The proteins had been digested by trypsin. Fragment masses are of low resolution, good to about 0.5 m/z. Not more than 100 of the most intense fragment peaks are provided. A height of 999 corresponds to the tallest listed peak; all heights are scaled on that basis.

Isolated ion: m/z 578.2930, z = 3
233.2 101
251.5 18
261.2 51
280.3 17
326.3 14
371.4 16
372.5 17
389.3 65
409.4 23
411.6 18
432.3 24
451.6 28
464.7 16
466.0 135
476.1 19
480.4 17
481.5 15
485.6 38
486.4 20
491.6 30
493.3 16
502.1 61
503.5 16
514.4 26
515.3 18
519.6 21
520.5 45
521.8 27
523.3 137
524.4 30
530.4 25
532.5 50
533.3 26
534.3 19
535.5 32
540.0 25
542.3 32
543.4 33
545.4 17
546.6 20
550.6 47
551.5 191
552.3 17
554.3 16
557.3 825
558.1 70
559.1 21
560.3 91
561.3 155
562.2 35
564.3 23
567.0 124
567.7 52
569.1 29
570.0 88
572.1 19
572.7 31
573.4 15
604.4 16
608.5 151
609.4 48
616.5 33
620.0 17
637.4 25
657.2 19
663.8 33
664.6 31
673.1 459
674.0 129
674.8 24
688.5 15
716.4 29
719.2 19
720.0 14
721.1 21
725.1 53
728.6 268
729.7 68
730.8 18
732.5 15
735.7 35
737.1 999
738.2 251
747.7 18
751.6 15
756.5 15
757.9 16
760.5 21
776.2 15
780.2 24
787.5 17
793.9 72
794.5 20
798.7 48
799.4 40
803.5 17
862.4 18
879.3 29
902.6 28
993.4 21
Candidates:
* M[Oxidation]LQEAVDSLIDNGRR - 0.99
Chemical formula: C70H121N23O26S; Error: -0.1 ppm; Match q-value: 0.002; Observed mass: 1731.857 Da; Order not shown by the fragments: M1-L2, A5-V6, S8-R15
Assignments: 466.0 = y8++, 523.3 = y9++, 608.5 = y11++, 673.1 = y12++, 737.1 = y13++, 261.2 = b2, 389.3 = b3, 233.2 = a2, 561.3 = a5